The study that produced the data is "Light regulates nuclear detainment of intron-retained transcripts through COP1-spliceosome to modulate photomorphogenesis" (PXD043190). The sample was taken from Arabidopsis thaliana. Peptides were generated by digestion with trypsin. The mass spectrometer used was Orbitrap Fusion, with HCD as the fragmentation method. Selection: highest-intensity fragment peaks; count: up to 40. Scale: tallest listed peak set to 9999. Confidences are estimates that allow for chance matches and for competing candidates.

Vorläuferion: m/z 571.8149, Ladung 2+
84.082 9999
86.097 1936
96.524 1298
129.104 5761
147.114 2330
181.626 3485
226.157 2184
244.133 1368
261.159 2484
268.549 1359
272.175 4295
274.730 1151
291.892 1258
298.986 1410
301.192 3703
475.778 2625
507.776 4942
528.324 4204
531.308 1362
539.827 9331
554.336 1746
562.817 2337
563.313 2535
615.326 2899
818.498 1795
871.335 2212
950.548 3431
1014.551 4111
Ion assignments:
| m/z | ion |
|---|---|
| 147.114 | y1 |
| 261.159 | y2 |
| 528.324 | y5 |
| 1014.551 | y9 |
| 507.776 | y9^2+ |
| 226.157 | b2 |
| 615.326 | b5 |
| 129.104 | y1-18 |
| 244.133 | y2-17 |
| 950.548 | y9-64 |
| 475.778 | y9-64^2+ |
| 539.827 | precursor-64^2+ |
| 562.817 | precursor-18^2+ |
| 563.313 | precursor-17^2+ |
| 84.082 | immonium K-17 |
| 86.097 | immonium L/I |
Interpretation: KPEIM(ox)PGLNK (confidence 99%)
Modified residues: oxidation on M5 | Elemental formula: C50H87N13O15S | Precursor error: -1.1 ppm | Matched intensity: 71% | Bonds covered: 5 of 9 | Measured neutral mass: 1141.615 Da | Residues whose order the peaks leave open: E3-M5, P6-L8